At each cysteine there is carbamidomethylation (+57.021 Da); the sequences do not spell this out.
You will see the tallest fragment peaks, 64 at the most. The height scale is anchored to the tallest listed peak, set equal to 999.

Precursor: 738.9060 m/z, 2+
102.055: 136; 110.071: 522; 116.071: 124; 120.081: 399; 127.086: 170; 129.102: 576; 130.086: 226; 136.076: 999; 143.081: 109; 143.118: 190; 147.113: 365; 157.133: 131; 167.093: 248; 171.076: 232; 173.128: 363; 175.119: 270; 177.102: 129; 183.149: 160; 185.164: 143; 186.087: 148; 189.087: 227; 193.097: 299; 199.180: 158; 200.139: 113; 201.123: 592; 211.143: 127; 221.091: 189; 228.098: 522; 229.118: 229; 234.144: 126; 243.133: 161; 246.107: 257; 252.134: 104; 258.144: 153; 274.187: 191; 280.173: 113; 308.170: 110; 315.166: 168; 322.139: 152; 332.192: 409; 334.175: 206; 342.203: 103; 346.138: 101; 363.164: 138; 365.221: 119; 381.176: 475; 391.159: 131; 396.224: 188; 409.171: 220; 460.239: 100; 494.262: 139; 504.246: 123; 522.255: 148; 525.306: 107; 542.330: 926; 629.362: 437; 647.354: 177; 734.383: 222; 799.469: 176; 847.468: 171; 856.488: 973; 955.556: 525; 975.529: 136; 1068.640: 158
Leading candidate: STGYLVGGISPLGQK (99%)
Monoisotopic mass: 1475.7984 Da | Precursor mass error: -0.6 ppm | Explained intensity: 68% | Bond coverage: 10 of 14 | From protein: Cys-tRNA(Pro)/Cys-tRNA(Cys) deacylase YbaK (ybaK, P0AAR3) | Position in protein: 95-109 | Organism: Escherichia coli | Order not shown by the fragments: S1-T2, G8-I9, P11-L12, G13-Q14
Ion assignments: {"y(1)-H2O": 129.10, "y(1)-NH3": 130.09, "imm Y": 136.08, "y(1)": 147.11, "b(2)-H2O": 171.08, "internal-IS-CO": 173.13, "internal-PL-CO": 183.15, "internal-GQ": 186.09, "b(2)": 189.09, "internal-GY-CO": 193.10, "internal-IS": 201.12, "internal-PL": 211.14, "internal-GY": 221.09, "b(3)-H2O": 228.10, "b(3)": 246.11, "y(2)-NH3": 258.14, "y(3)-NH3": 315.17, "internal-TGY": 322.14, "y(3)": 332.19, "internal-GYL": 334.18, "a(4)": 381.18, "b(4)-H2O": 391.16, "internal-PLGQ": 396.22, "b(4)": 409.17, "a(5)": 494.26, "b(5)-H2O": 504.25, "b(5)": 522.26, "y(5)-NH3": 525.31, "y(5)": 542.33, "y(6)": 629.36, "y(8)": 799.47, "y(9)": 856.49, "y(10)": 955.56, "y(11)": 1068.64}

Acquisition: Origin (species): Escherichia coli. The digesting enzyme was trypsin. The mass spectrometer used was Q Exactive, with HCD as the fragmentation method.